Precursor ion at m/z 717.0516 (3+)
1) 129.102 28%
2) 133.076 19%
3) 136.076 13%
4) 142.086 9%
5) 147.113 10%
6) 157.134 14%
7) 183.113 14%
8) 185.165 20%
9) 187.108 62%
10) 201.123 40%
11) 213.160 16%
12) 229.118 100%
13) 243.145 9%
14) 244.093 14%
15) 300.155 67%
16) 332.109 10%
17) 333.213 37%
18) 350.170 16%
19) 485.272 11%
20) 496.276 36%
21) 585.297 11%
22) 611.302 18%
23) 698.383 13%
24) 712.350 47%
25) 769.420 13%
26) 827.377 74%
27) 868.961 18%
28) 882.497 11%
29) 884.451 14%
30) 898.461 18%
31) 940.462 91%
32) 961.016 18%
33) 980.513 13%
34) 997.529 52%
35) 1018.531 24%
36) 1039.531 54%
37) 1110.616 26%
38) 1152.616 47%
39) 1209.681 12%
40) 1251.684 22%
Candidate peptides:
* IDALNENKVLVLDTDYK[Carboxymethyl]K: 75%
Precursor neutral mass: 2148.133 Da
Ions assigned:
1) 129.102 28% y1-18
2) 133.076 19% ?
3) 136.076 13% Y immonium
4) 142.086 9% ?
5) 147.113 10% y1
6) 157.134 14% ?
7) 183.113 14% ?
8) 185.165 20% int. VL-28
9) 187.108 62% ?
10) 201.123 40% a2
11) 213.160 16% int. VL
12) 229.118 100% b2
13) 243.145 9% int. NK
14) 244.093 14% int. NE
15) 300.155 67% b3
16) 332.109 10% int. DTD
17) 333.213 37% y2
18) 350.170 16% int. YK[Carboxymethyl]
19) 485.272 11% ?
20) 496.276 36% y3
21) 585.297 11% ?
22) 611.302 18% y4
23) 698.383 13% ?
24) 712.350 47% y5
25) 769.420 13% ?
26) 827.377 74% y6
27) 868.961 18% y14^2
28) 882.497 11% ?
29) 884.451 14% ?
30) 898.461 18% b8
31) 940.462 91% y7
32) 961.016 18% y16^2
33) 980.513 13% b9-17
34) 997.529 52% b9
35) 1018.531 24% y17^2
36) 1039.531 54% y8
37) 1110.616 26% b10
38) 1152.616 47% y9
39) 1209.681 12% b11
40) 1251.684 22% y10

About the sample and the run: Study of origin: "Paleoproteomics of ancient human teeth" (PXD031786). organism=Homo sapiens. Recorded for this sample: material: ancient tooth. The digesting enzyme was trypsin. Data were collected on Orbitrap Exploris 480.